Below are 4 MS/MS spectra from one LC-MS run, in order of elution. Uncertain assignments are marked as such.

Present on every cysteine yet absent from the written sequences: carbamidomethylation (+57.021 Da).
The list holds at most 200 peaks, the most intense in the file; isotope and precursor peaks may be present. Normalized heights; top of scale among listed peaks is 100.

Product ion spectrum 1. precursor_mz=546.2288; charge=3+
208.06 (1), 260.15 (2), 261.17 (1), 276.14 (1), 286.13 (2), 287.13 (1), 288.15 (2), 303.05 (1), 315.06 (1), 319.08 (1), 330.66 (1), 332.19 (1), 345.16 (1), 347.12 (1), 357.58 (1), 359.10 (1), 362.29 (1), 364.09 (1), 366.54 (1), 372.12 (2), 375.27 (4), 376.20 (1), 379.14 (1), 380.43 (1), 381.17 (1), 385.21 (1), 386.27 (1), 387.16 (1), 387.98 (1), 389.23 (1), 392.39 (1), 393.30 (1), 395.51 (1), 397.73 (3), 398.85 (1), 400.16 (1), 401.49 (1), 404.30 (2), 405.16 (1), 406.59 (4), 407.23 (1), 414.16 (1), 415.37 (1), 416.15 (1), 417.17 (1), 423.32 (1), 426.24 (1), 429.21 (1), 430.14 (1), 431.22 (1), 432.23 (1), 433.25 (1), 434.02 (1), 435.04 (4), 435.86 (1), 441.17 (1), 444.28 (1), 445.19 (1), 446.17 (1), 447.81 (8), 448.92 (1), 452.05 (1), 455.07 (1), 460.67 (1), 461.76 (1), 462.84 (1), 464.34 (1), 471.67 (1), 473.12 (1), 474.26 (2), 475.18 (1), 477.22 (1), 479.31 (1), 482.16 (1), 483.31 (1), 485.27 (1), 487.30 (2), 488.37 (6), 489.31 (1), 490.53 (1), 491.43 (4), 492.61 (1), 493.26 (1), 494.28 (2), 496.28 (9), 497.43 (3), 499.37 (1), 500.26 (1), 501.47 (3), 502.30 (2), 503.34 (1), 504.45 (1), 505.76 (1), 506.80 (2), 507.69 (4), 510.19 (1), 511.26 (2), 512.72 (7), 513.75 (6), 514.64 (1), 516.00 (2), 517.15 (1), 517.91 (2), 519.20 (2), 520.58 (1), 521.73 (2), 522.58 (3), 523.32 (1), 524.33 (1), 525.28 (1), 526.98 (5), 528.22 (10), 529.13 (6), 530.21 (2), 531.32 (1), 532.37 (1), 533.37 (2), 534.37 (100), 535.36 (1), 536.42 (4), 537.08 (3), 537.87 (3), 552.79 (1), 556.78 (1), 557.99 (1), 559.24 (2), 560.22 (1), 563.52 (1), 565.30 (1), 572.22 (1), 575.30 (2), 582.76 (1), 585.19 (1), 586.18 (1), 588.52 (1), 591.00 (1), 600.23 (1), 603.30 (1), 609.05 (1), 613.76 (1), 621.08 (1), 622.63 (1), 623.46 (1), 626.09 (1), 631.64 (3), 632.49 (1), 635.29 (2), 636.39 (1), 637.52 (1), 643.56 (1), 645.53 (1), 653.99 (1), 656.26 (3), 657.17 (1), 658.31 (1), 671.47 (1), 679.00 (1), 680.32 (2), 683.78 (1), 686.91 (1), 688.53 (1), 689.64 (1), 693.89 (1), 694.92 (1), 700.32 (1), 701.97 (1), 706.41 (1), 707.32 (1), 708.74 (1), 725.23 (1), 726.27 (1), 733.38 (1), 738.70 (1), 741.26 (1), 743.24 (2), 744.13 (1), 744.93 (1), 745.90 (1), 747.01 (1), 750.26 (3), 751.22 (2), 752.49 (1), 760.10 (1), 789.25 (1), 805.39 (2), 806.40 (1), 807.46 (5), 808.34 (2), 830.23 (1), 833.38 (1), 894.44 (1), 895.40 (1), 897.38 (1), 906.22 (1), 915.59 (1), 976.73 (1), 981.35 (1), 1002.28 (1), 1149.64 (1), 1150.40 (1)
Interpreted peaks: 375.27 -> y(3) +DLK, 488.37 -> y(4) +L, 807.46 -> y(7) +GDF, 404.30 -> y(7)++, 447.81 -> y(8)++ +S, 491.43 -> y(9)++ +S, 526.98 -> y(10)++ +A, 656.26 -> b(6), 372.12 -> b(7)++ +S, 517.91 -> y(10)-H2O++, 680.32 -> b(13)-H2O++, 376.20 -> y(3) isotope, 489.31 -> y(4) isotope, 657.17 -> b(6) isotope, 808.34 -> y(7) isotope
Ranked matches:
- S[+79.9663]NSSEASSGDFLDLK (confidence 40%)
- SNS[+79.9663]SEASSGDFLDLK (confidence 30%)
- SNSS[+79.9663]EASSGDFLDLK (confidence 20%)
Organism: Mus musculus | Neutral mass: 1635.665 Da

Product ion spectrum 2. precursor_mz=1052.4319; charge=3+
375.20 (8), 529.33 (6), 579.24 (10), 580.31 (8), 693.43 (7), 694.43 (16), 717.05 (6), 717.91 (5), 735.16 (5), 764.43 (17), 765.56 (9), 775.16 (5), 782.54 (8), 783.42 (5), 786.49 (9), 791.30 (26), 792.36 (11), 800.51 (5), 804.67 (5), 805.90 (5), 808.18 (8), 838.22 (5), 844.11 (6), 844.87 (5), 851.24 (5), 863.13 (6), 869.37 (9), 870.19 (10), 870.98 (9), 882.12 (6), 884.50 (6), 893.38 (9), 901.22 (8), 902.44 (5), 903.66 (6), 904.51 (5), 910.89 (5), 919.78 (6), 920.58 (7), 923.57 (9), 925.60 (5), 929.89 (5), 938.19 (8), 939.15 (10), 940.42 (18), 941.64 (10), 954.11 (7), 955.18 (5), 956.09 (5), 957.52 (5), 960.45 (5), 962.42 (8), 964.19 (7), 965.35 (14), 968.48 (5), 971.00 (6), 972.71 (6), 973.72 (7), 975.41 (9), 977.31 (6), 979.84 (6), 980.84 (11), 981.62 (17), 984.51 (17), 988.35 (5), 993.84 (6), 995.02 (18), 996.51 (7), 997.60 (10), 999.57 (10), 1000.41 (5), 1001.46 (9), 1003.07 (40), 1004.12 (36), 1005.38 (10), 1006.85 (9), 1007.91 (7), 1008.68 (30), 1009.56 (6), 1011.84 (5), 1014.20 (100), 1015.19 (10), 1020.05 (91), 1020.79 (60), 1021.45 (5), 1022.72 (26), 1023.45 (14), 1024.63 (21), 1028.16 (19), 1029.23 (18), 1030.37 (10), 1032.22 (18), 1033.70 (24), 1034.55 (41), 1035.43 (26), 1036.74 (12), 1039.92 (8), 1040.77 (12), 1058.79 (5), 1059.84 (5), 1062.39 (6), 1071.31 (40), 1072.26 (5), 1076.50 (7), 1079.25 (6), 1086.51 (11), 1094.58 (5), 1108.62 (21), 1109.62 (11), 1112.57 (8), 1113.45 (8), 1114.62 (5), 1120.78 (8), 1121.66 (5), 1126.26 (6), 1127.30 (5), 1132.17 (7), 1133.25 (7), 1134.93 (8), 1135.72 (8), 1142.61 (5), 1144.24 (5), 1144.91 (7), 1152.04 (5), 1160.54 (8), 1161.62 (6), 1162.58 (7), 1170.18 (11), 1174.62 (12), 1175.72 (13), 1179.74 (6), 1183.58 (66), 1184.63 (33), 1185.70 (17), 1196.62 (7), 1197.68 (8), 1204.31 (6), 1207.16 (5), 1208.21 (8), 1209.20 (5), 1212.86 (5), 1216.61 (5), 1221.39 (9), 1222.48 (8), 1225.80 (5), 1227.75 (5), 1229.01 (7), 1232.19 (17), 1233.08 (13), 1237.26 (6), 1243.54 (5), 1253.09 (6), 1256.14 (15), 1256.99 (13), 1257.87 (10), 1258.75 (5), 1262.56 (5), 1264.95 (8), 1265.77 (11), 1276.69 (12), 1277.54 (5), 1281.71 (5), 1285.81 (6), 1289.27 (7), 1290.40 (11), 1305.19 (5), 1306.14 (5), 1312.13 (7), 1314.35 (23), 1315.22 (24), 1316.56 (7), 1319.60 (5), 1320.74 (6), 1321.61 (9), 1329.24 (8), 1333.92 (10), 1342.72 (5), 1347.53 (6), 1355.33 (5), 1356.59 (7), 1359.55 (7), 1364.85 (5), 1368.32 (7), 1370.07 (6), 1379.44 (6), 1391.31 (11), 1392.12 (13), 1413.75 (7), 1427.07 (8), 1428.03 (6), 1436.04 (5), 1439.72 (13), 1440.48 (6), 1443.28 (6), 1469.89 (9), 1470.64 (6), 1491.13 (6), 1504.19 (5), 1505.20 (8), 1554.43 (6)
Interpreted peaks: 375.20 -> y(3) +AER, 579.24 -> y(5) +GF, 693.43 -> y(6) +N, 764.43 -> y(7) +A, 893.38 -> y(8) +E, 1262.56 -> y(11) +SDS[+79.9663], 1319.60 -> y(12) +G, 965.35 -> y(17)++, 1022.72 -> y(18)++ +D, 1108.62 -> y(20)++ +TA, 1314.35 -> y(25)++, 529.33 -> b(5), 869.37 -> b(9), 940.42 -> b(10) +A, 1112.57 -> b(12) +TA, 1356.59 -> b(14) +DE, 1232.19 -> b(24)++, 1391.31 -> b(27)++ +NGF, 962.42 -> y(9)-H3PO4, 1221.39 -> y(12)-H3PO4, 1023.45 -> b(11)-H2O, 870.19 -> b(18)-H3PO4++, 999.57 -> b(21)-H3PO4++, 1020.05 -> precursor-H3PO4+++, 765.56 -> y(7) isotope, 1222.48 -> y(12)-H3PO4 isotope
Ranked matches:
- ESLAQGPDAATADELSS[+79.9663]LGSDS[+79.9663]EANGFAER (confidence 30%)
- ESLAQGPDAATADELS[+79.9663]SLGSDS[+79.9663]EANGFAER (confidence 25%)
- ESLAQGPDAATADELS[+79.9663]S[+79.9663]LGSDSEANGFAER (confidence 15%)
- ESLAQGPDAATADELSS[+79.9663]LGS[+79.9663]DSEANGFAER (confidence 10%)
Organism: Mus musculus | Neutral mass: 3154.274 Da

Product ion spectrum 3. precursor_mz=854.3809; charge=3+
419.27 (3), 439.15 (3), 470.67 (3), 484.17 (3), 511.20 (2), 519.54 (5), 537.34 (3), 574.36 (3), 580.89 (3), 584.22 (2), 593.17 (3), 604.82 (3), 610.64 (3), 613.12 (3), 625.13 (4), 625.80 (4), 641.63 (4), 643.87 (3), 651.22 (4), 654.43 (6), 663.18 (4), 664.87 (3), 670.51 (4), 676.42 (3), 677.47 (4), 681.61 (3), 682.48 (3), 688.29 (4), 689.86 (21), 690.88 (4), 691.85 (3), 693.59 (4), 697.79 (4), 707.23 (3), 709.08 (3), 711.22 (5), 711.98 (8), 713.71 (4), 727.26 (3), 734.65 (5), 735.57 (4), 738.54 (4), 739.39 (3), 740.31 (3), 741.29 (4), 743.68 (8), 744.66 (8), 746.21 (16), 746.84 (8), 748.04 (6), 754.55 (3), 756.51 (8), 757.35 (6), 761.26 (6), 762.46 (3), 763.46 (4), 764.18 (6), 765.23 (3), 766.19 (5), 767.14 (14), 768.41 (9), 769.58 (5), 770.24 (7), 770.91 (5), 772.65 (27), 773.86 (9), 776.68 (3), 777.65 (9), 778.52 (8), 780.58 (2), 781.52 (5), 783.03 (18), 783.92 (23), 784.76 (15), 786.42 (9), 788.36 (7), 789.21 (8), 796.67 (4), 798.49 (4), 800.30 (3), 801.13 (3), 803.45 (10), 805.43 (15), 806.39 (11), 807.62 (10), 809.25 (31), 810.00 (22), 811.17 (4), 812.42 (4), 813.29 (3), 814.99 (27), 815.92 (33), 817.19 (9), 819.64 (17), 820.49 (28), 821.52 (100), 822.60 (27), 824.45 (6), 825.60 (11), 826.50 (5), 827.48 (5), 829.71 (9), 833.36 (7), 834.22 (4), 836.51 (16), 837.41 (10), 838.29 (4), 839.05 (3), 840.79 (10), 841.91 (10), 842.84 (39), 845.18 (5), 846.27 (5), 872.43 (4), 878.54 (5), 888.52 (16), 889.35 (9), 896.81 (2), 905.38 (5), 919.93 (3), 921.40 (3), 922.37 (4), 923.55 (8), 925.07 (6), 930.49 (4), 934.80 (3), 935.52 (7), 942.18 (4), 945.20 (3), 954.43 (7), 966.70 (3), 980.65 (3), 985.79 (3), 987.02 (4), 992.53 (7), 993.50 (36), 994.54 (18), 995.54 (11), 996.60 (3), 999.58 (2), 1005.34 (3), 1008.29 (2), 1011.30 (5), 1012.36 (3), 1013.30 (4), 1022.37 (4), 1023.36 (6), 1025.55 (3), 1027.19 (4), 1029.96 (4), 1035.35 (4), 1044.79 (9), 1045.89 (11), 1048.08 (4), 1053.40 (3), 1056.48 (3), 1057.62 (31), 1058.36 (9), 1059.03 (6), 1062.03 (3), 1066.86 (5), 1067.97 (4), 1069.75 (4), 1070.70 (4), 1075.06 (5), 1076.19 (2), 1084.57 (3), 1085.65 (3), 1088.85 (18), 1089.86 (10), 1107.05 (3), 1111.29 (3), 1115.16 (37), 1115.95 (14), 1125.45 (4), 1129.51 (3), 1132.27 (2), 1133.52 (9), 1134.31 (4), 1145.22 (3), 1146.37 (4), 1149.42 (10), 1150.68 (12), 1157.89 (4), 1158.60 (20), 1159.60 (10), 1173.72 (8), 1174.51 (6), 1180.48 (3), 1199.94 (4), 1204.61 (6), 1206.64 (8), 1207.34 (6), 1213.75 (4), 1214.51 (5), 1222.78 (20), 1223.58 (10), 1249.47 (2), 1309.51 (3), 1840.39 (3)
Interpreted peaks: 786.42 -> y(8), 923.55 -> y(9) +H, 820.49 -> y(15)++, 922.37 -> b(9), 1023.36 -> b(10) +T, 1249.47 -> b(12) +PE, 689.86 -> b(13)++ +E, 746.21 -> b(14)++ +L, 888.52 -> b(16)++ +FH, 993.50 -> b(18)++ +PL, 1057.62 -> b(20)++ +GA, 1115.16 -> b(21)++ +D, 1158.60 -> b(22)++ +S, 1222.78 -> b(23)++ +Q, 768.41 -> y(8)-H2O, 770.91 -> b(15)-H3PO4++, 1173.72 -> b(23)-H3PO4++, 821.52 -> precursor-H3PO4+++, 769.58 -> y(8)-H2O isotope
Ranked matches:
- [-17.0265]-QGGAS[+79.9663]QSDKTPEELFHPLGADSQV (confidence 50%)
- [-17.0265]-QGGASQS[+79.9663]DKTPEELFHPLGADSQV (confidence 35%)
- [-17.0265]-QGGASQSDKT[+79.9663]PEELFHPLGADSQV (confidence 10%)
Organism: Mus musculus | Neutral mass: 2560.121 Da

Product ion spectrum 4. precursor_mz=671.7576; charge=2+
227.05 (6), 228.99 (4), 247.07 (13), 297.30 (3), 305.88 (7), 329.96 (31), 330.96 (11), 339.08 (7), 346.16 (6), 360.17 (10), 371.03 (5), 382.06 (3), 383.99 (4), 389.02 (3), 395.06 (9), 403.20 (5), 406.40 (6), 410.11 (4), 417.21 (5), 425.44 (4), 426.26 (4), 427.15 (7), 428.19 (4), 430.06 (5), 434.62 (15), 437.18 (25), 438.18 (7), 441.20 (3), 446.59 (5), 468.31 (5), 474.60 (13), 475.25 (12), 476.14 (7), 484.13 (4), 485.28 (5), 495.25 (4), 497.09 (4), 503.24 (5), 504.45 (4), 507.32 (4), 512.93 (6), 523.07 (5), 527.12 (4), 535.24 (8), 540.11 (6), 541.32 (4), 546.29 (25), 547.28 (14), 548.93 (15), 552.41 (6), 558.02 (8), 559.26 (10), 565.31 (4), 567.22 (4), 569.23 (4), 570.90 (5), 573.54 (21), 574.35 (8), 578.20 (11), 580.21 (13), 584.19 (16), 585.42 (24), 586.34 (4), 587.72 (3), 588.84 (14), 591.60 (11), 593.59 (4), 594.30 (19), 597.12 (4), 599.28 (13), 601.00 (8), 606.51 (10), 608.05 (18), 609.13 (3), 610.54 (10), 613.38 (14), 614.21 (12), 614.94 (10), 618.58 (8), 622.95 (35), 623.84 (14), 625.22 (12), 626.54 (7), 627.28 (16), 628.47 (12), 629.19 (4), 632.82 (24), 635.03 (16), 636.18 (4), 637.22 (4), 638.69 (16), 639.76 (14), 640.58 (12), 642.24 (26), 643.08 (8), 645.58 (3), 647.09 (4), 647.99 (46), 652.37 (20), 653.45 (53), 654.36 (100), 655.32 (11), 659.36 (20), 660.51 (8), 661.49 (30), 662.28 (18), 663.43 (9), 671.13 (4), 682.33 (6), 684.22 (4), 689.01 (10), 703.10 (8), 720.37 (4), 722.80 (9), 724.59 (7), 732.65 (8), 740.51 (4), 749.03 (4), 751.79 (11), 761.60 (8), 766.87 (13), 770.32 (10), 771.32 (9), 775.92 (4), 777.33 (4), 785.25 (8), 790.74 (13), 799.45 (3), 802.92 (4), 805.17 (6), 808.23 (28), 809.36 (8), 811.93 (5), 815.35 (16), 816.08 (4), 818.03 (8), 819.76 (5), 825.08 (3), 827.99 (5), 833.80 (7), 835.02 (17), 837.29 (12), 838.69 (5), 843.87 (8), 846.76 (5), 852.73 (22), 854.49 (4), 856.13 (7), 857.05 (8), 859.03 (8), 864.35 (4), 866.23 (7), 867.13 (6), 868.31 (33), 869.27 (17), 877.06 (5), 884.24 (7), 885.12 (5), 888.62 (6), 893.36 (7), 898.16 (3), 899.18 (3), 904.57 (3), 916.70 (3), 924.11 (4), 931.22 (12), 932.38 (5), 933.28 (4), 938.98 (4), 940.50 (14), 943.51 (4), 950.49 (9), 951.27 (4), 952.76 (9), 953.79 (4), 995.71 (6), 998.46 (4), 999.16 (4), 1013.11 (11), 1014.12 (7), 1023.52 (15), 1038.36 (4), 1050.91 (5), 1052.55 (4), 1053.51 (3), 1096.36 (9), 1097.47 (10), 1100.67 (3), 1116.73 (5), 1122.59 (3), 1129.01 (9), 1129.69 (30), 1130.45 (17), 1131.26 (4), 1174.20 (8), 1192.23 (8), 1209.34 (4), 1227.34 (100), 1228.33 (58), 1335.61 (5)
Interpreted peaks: 247.07 -> y(2) +MP, 360.17 -> y(3) +L, 475.25 -> y(4) +D, 661.49 -> y(6) +GE, 808.23 -> y(7) +F, 535.24 -> b(4), 682.33 -> b(5) +F, 868.31 -> b(7) +GE, 1096.36 -> b(9) +DL, 1227.34 -> b(10) +M, 437.18 -> b(4)-H3PO4, 584.19 -> b(5)-H3PO4, 770.32 -> b(7)-H3PO4, 998.46 -> b(9)-H3PO4, 622.95 -> precursor-H3PO4++, 438.18 -> b(4)-H3PO4 isotope, 809.36 -> y(7) isotope, 869.27 -> b(7) isotope, 1228.33 -> b(10) isotope
Ranked matches:
- GFS[+79.9663]YFGEDLMP (confidence 98%)
Molecular formula: C59H80N11O21PS | Monoisotopic mass: 1341.4989 Da | Cleavages seen: 6 of 10 | Organism: Mus musculus | Neutral mass: 1341.501 Da

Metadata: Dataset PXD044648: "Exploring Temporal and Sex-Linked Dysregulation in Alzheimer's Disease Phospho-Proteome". This one is from Mus musculus. Sample conditions: material: hippocampus; time: 9 months of age; extract: TiO2-enriched phosphopeptides. For digestion, trypsin was used. Measured on LTQ Orbitrap Elite (CID). Fragments were measured at unit resolution, so match them within 0.5 m/z.